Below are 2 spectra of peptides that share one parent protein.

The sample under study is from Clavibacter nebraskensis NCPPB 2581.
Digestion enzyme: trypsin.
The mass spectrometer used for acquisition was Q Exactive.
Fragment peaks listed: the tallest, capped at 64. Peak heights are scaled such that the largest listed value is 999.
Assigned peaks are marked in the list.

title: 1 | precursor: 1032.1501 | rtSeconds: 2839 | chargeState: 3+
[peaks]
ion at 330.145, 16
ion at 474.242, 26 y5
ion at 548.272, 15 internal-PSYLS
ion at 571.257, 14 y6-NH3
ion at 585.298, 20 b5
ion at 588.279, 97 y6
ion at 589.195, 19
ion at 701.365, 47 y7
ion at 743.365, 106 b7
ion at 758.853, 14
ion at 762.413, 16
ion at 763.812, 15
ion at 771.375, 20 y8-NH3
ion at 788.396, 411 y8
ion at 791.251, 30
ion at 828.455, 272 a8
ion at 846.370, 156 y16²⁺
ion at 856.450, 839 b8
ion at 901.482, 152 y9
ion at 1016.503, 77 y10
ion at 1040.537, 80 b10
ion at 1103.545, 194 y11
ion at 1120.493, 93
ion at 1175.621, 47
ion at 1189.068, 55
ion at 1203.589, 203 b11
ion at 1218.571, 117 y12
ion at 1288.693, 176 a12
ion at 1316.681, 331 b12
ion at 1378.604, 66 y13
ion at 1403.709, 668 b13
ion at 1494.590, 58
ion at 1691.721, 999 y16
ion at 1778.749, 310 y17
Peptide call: DRLAETGIPSYLSPTDC[Carbamidomethyl]DSDISINGGGQR (confident, 99%)

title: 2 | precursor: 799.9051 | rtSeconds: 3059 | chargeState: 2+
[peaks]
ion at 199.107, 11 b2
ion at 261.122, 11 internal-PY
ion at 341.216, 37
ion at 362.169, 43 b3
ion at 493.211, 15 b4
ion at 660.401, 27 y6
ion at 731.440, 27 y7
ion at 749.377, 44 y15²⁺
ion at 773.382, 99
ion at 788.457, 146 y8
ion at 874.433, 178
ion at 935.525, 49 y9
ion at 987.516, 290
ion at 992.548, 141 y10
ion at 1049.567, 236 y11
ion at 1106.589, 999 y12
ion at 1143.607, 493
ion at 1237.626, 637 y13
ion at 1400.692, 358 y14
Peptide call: TPYMGGGFGATALLSR (confident, 99%)
Apparently also in the isolation window: LINIGVLTGQNGEIR (2+, m/z 798.96): b3 341.216, y7 773.382, y8 874.433, y9 987.516, y11 1143.607

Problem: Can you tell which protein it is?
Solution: Fe3+-siderophore ABC transporter,substrate binding protein (CMN_00335, A0AAI8ZG53).

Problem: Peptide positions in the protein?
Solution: DRLAETGIPSYLSPTDCDSDISINGGGQR (144-172), TPYMGGGFGATALLSR (232-247).

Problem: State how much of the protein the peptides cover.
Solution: 45 of the 349 residues, or 13%.